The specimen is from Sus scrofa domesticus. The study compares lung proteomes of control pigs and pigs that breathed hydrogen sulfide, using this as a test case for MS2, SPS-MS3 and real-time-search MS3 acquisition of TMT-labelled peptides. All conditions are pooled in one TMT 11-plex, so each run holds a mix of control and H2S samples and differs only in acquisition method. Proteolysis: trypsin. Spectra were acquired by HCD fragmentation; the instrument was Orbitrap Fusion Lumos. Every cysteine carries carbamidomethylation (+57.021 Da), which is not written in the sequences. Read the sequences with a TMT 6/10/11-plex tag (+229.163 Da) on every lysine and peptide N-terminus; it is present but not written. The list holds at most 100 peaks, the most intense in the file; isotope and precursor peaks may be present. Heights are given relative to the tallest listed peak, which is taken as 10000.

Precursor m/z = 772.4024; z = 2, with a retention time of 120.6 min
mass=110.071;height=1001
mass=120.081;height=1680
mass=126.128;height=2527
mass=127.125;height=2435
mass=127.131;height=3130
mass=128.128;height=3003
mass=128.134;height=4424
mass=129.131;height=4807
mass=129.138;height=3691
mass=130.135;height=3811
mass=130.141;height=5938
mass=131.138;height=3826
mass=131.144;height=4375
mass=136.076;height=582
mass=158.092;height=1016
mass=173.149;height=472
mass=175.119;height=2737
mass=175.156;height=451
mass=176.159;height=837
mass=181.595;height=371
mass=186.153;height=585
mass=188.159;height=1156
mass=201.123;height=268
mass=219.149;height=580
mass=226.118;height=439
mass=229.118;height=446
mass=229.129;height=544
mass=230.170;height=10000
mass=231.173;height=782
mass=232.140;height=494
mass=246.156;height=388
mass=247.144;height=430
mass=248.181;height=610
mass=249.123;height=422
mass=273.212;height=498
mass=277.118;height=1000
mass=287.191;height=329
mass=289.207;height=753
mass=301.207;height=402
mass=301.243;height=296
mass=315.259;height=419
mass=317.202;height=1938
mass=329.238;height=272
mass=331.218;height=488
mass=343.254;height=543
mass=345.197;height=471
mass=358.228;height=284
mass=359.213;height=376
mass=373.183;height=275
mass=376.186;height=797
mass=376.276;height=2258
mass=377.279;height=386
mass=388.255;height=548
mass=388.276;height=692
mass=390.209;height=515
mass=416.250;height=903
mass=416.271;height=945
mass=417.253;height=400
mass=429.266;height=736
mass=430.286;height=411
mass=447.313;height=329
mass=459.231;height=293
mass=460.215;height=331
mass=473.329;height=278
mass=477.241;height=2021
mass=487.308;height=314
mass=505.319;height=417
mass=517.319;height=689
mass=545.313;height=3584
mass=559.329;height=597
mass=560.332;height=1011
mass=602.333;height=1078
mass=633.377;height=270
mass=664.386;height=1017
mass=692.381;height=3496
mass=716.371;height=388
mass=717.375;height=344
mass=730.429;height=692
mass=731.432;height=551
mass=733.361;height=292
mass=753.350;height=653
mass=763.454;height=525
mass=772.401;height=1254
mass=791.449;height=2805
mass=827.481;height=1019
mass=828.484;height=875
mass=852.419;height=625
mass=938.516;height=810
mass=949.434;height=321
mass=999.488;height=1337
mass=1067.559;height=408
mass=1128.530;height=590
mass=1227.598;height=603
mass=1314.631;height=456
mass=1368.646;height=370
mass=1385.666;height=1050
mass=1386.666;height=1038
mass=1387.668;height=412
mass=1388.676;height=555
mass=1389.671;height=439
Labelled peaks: y1 +R = 175.119 | y2 +A = 246.156 | y4 +GS = 390.209 | y5 +S = 477.241 | y7 +FE = 753.350 | y8 +V = 852.419 | y9 +F = 999.488 | y10 +E = 1128.530 | y11 +V = 1227.598 | b1 +S = 317.202 | b2 +V = 416.271 | b3 +E = 545.313 | b4 +F = 692.381 | b5 +V = 791.449 | b6 +F = 938.516 | b7 +E = 1067.559 | y1-NH3 = 158.092 | y2-NH3 = 229.129 | y4-NH3 = 373.183 | y5-H2O = 459.231 | y5-NH3 = 460.215 | a1 = 289.207 | a2 = 388.276 | a3 = 517.319 | a4 = 664.386 | a5 = 763.454 | parent(2+) = 772.401 | internal VEF = 376.186 | Imm-F = 120.081 | intact tag = 230.170 | reporter ion = 126.128 | reporter ion = 127.125 | reporter ion = 127.131 | reporter ion = 128.128 | reporter ion = 128.134 | reporter ion = 129.131 | reporter ion = 129.138 | reporter ion = 130.135 | reporter ion = 130.141 | reporter ion = 131.138 | reporter ion = 131.144 | intact tag+i = 231.173
ID: SVEFVFESGSAR
Est. probability: 99%
Modifications: only the fixed ones; Mass error: +1.4 ppm; Intensity explained: 72%; Bonds covered: 10 of 11; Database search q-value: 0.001; Order taken from the database: G9-S10